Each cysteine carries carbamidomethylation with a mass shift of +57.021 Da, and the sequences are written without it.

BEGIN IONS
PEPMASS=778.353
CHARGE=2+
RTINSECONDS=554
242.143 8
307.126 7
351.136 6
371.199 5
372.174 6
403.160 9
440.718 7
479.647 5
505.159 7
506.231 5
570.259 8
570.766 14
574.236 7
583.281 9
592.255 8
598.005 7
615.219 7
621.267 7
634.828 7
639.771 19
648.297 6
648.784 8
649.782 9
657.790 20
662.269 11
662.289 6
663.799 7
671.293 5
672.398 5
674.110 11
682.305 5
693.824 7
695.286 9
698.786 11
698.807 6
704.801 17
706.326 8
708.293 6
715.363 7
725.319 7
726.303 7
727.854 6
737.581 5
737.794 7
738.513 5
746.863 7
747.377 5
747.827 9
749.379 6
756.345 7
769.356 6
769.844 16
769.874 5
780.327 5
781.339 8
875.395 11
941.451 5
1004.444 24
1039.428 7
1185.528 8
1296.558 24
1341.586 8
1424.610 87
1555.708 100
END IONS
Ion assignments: parent (1555.71), b11 (1424.61), b8 (1004.44), b10 (1296.56), b10-H2O 2+ (639.77), parent-NH3 2+ (769.84), b7 (875.40), y10 (1341.59), b10 2+ (648.78), y3-NH3 (372.17), y10-H2O 2+ (662.29), parent-H2O 2+ (769.36), y3-H2O (371.20), y10 2+ (671.29)
Best match: TLNDM(ox)RQEYEQL
Confidence: 45%
Alternative assignments: none in contention
Precursor neutral mass: 1554.691 Da

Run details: The sample under study is from Homo sapiens. Digestion of the proteins employed trypsin. Setup: timsTOF Pro, CID.